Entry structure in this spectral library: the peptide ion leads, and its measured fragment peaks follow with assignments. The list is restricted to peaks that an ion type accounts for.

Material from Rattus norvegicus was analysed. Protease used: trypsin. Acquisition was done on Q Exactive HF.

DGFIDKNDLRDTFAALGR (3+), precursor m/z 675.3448
175.119 ... 21 [y1]
177.102 ... 8 [GF-CO internal]
201.123 ... 7 [ID-CO internal]
205.097 ... 4 [GF internal]
229.118 ... 5 [ID internal]
244.129 ... 8 [DK internal]
292.128 ... 4 [a3]
320.123 ... 32 [b3]
433.209 ... 4 [b4]
487.299 ... 5 [y5]
560.316 ... 100 [y10++]
568.972 ... 5 [y15+++]
617.830 ... 5 [y11++]
618.333 ... 7 [y11++ isotope]
634.365 ... 4 [y6]
637.001 ... 11 [y17+++]
666.331 ... 4 [y12-NH3++]
666.838 ... 4 [y12-NH3++ isotope]
730.383 ... 5 [y13-NH3++]
735.413 ... 7 [y7]
738.898 ... 40 [y13++]
787.899 ... 5 [y14-NH3++]
790.376 ... 6 [b7]
796.411 ... 79 [y14++]
844.443 ... 6 [y15-NH3++]
850.444 ... 9 [y8]
852.953 ... 36 [y15++]
905.401 ... 11 [b8]
Confidence: 0.99

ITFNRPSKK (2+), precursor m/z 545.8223
84.081 ... 34 [imm(K-NH3)]
86.097 ... 100 [imm(L/I)]
112.087 ... 5 [imm(R-NH3)]
120.081 ... 22 [imm(F)]
129.102 ... 64 [y1-H2O]
130.086 ... 30 [y1-NH3]
147.113 ... 44 [y1]
187.144 ... 42 [a2]
197.129 ... 6 [b2-H2O]
215.139 ... 29 [b2]
313.188 ... 6 [PSK internal]
344.193 ... 9 [b3-H2O]
438.755 ... 16 [y7++]
459.293 ... 7 [y4]
480.272 ... 6 [y8-H2O++]
489.279 ... 43 [y8++]
519.270 ... 4 [TFNR internal]
536.812 ... 8 [precursor-H2O++]
537.318 ... 9 [precursor-H2O++ isotope]
615.398 ... 3 [y5]
632.354 ... 6 [b5]
712.416 ... 4 [y6-NH3]
729.438 ... 12 [y6]
816.444 ... 4 [b7]
859.480 ... 8 [y7-NH3]
876.505 ... 43 [y7]
944.529 ... 19 [b8]
959.549 ... 5 [y8-H2O]
960.535 ... 5 [y8-NH3]
977.552 ... 31 [y8]
Confidence: 0.99